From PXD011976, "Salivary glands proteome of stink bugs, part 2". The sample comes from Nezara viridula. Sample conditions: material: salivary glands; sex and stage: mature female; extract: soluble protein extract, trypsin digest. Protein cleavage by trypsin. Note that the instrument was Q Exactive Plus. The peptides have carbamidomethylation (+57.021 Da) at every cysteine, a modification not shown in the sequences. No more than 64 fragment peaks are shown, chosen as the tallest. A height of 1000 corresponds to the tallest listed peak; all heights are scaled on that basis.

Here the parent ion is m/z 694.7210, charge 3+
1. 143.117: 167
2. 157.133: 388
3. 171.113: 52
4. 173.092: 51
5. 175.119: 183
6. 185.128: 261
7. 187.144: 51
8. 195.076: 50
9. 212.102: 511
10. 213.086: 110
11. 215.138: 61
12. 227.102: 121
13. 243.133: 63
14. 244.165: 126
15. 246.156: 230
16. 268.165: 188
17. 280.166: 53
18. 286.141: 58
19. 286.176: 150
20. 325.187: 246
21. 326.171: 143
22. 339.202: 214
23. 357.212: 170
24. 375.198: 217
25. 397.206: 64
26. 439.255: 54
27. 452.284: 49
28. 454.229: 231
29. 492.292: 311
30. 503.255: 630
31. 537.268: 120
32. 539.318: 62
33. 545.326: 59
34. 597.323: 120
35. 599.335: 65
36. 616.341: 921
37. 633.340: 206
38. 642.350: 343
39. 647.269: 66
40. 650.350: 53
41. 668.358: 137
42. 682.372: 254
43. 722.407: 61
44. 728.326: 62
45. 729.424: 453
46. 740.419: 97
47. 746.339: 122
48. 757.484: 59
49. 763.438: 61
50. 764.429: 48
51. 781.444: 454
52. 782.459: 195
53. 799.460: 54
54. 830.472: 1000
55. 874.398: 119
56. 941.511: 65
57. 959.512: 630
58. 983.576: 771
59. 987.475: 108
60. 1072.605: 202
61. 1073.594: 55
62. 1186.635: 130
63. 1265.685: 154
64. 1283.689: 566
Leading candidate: ALTALETVPNIETLLQEAR - almost certain
Formula: C91H156N24O31
Mass error: +2.1 ppm
Bond coverage: 15 of 18
Precursor neutral mass: 2081.141 Da
Residues the ladder does not order: A1-L2, L5-E6, T7-V8
Fragment ions: {"y1": 175.119, "y2": 246.156, "y3": 375.198, "y4": 503.255, "y5": 616.341, "y6": 729.424, "y7": 830.472, "y8": 959.512, "y9": 1072.605, "y10": 1186.635, "y11": 1283.689, "y11++": 642.350, "b2": 185.128, "b3": 286.176, "b4": 357.212, "b6": 599.335, "b8": 799.460, "y8-H2O": 941.511, "y11-H2O": 1265.685, "y11-H2O++": 633.340, "b3-H2O": 268.165, "b4-H2O": 339.202, "b5-H2O": 452.284, "b7-H2O": 682.372, "b8-H2O": 781.444, "a2": 157.133, "internal TA": 173.092, "internal LT-CO": 187.144, "internal PN": 212.102, "internal LT": 215.138, "internal LE": 243.133, "internal PNI": 325.187, "internal PNIE": 454.229, "internal PNIETL": 668.358}